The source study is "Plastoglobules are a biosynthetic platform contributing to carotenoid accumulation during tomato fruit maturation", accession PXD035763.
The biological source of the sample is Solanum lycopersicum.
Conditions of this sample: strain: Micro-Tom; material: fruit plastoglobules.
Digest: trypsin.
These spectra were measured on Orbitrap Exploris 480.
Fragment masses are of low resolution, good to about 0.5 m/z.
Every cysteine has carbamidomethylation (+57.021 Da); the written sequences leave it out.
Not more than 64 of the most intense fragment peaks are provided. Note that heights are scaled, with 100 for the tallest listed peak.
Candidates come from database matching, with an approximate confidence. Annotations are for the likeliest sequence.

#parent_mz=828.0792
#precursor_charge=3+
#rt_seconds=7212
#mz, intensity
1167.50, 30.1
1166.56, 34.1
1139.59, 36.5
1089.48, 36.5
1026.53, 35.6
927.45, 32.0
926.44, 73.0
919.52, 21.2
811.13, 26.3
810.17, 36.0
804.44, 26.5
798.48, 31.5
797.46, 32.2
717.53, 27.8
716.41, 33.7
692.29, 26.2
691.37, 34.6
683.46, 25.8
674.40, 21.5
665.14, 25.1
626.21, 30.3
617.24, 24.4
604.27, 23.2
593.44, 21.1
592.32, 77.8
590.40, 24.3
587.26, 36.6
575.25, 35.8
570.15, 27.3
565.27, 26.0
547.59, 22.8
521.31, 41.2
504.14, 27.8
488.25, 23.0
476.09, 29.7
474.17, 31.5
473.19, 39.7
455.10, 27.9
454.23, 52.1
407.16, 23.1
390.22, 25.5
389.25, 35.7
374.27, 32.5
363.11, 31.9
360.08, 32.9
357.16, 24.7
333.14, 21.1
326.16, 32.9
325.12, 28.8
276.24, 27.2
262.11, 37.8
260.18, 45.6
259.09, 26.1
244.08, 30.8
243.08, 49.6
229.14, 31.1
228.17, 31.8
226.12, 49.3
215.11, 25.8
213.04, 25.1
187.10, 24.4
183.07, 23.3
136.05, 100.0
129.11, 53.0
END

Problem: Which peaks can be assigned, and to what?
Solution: 136.05 immonium Y | 592.32 y5 | 926.44 b8 | 260.18 y2 | 521.31 y4 | 473.19 b4 | 1089.48 b9 | 691.37 y6 | 1166.56 y10 | 326.16 b3-H2O | 374.27 y3 | 797.46 b7 | 927.45 b8 iso1 | 1167.50 y10 iso1 | 570.15 b5 | 804.44 y7 | 683.46 b6 | 215.11 b2 | 357.16 y3-NH3 | 187.10 a2 | 674.40 y6-NH3 | 919.52 y8 | 593.44 y5 iso1

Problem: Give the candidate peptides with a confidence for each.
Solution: LTEEPINEYVQSCDIVAFNKI 99%